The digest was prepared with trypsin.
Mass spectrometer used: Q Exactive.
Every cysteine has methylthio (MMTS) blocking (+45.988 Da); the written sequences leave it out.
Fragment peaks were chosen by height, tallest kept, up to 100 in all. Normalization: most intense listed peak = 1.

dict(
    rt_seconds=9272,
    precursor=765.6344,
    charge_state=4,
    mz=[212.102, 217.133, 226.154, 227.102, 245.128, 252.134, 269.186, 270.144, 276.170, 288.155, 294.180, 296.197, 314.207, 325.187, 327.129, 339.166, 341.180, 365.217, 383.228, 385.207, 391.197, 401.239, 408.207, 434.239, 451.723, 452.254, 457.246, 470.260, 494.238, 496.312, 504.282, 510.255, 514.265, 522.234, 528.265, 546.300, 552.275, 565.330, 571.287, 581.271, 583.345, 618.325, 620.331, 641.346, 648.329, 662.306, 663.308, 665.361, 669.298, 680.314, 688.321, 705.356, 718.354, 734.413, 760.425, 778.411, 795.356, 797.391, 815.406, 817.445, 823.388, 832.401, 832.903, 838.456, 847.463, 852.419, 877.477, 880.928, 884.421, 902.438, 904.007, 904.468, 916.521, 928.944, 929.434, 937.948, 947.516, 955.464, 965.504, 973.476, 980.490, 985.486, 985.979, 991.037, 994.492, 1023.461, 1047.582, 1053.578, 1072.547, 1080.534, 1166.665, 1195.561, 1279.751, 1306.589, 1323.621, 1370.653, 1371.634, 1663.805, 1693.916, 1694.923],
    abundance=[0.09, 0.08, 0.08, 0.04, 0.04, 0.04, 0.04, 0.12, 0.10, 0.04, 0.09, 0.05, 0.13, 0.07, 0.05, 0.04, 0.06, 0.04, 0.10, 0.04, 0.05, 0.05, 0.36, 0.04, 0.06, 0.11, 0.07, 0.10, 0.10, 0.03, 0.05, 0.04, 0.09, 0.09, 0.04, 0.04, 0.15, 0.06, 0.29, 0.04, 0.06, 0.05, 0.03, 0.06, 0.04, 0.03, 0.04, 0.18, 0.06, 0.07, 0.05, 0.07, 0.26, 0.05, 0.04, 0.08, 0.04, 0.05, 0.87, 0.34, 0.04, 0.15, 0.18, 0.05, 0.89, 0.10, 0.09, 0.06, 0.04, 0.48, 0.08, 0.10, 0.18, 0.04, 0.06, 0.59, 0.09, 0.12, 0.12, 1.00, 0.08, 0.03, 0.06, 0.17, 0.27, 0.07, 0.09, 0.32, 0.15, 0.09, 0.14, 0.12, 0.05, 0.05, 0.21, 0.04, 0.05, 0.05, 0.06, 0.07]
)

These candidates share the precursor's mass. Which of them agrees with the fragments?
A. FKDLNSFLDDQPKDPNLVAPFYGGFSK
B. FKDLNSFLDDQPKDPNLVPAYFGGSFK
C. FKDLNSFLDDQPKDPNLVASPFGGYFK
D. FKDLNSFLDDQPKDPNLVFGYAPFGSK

Option C: FKDLNSFLDDQPKDPNLVASPFGGYFK. The number of matched b and y ions is 20 for A, 19 for B, 26 for C and 18 for D.

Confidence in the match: 99%
Peaks accounted for: y9+ at 973.476 | y7+ at 815.406 | b16++ at 937.948 | y8+ at 902.438 | y7++ at 408.207 | y5+ at 571.287 | b17++ at 994.492 | y6+ at 718.354 | b11+ at 1323.621 | b14++ isotope at 832.903 | internal-PKDPNL at 665.361 | b14++ at 832.401 | internal-PKDPN at 552.275 | y10+ at 1072.547 | y9-H2O+ at 955.464 | b10+ at 1195.561 | b8+ at 965.504 | b7+ at 852.419 | b2+ at 276.170 | internal-PN at 212.102 | y2+ at 294.180 | y4+ at 514.265 | internal-PFGGY at 522.234 | b9+ at 1080.534 | internal-PK at 226.154 | internal-PF-CO at 217.133 | internal-PNL at 325.187 | b6+ at 705.356 | y3+ at 457.246 | internal-PKD at 341.180 | b17-NH3++ at 985.979 | b15++ at 880.928 | b16-NH3++ at 929.434 | internal-PFGGYF at 669.298 | y8++ at 451.723 | internal-DPN at 327.129 | b11-NH3+ at 1306.589 | b3+ at 391.197 | b14+ at 1663.805 | b5+ at 618.325 | b4+ at 504.282 | y10-NH3++ at 528.265 | b14-H2O++ at 823.388 | y8-H2O+ at 884.421 | b16-H2O++ at 928.944 | internal-PF at 245.128 | b17-H2O++ at 985.486